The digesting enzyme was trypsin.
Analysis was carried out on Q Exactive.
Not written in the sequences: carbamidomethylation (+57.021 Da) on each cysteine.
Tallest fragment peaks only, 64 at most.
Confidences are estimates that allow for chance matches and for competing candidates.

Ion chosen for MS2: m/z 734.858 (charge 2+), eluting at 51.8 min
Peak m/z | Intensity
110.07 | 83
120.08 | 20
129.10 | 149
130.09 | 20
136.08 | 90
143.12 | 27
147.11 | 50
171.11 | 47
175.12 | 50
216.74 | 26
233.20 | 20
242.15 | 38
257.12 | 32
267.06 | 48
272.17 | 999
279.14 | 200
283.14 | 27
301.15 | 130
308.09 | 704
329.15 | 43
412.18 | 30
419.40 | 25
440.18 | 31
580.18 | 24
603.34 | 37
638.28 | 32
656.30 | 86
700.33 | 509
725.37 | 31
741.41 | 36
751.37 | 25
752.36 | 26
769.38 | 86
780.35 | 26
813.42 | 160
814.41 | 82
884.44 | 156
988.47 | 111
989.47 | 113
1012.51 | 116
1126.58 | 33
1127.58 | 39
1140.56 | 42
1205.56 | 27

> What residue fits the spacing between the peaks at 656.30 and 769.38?
The peaks are 113.08 apart, matching leucine or isoleucine (L/I) with residue mass 113.08.

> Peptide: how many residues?
Number of residues: 14.

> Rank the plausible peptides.
#1 GN[Deamidated]GVQQALPTDDPR: high

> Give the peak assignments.
y2 272.17
y6 700.33
y7 813.42
y8 884.44
a4 301.15
y9 1012.51
b7 656.30
b8 769.38
y1 175.12
b4 329.15
y10 1140.56
b7-18 638.28
internal QQ 257.12
b5-17 440.18
b8-17 752.36
b8-18 751.37